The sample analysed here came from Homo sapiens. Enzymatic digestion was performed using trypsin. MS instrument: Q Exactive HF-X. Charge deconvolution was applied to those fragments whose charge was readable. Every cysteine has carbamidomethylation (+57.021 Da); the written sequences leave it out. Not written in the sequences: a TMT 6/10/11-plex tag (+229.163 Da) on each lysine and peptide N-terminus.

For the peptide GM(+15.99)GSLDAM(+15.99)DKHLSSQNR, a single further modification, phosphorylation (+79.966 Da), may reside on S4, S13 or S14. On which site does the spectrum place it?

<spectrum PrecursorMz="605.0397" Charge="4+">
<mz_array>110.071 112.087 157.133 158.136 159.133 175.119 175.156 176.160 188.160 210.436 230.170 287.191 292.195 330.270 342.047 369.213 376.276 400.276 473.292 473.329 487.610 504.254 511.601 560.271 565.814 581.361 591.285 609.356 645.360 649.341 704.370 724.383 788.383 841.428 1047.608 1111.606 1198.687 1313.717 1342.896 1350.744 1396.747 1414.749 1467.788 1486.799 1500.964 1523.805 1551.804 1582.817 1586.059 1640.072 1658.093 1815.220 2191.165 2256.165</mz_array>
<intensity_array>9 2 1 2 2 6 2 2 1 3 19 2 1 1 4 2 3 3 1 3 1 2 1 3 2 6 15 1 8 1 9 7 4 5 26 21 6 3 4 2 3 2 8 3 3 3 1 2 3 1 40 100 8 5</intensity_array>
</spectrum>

It is S4, and not S13, that fits y5 at 591.285, y6 at 704.370 and y8 at 1198.687. A modification at S4 accounts for y5 at 591.285, y6 at 704.370 and y8 at 1198.687, whereas one at S14 does not. The modified site is S4, giving GM(+15.99)GS(+79.97)LDAM(+15.99)DKHLSSQNR.

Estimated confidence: 99%
Labelled peaks: 110.07 H immonium, 112.09 R-NH3 immonium, 175.12 y1, 230.17 whole tag, 287.19 b1, 504.25 y4, 560.27 b4-H3PO4, 591.29 y5, 704.37 y6, 788.38 b6-H3PO4, 841.43 y7, 1198.69 y8, 1313.72 y9, 1396.75 y10-CH4SO, 1467.79 y11-CH4SO, 1582.82 y12-CH4SO